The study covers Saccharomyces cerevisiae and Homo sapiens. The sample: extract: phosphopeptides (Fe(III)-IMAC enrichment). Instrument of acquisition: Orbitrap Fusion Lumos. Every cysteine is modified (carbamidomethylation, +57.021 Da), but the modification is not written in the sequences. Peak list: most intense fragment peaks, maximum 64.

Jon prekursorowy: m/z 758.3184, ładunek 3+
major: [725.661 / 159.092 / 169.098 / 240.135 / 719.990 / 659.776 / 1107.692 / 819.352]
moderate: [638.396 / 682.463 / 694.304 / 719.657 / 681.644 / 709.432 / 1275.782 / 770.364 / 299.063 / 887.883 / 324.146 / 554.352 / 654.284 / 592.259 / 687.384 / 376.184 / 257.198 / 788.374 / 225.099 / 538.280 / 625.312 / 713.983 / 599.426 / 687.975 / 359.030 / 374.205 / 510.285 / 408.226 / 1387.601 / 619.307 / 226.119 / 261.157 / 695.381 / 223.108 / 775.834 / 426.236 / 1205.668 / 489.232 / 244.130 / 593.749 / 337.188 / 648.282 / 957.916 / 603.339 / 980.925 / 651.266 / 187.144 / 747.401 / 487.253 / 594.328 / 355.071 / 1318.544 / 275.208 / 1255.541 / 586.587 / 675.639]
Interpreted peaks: W immonium (159.09) | a2 (187.14) | y2-NH3 (244.13) | y2 (261.16) | y6++ (374.21) | y3 (376.18) | internal DDKK (487.25) | y8++ (489.23) | a4 (510.29) | b4 (538.28) | y5 (619.31) | b5 (625.31) | y12-H3PO4++ (694.30) | precursor-H3PO4+++ (725.66) | y6 (747.40) | b6-H2O (770.36) | y13-H3PO4++ (775.83) | b6 (788.37) | y14-H3PO4++ (819.35) | y15-H3PO4++ (887.88) | b16-H3PO4++ (957.92) | y16-H3PO4++ (980.93) | y12-H3PO4 (1387.60)
Proposed peptides:
- LTWHSYPS(ph)EDDDKKDDKN, 0.99
Chemical formula: C94H138N25O39P
Matched intensity: 36%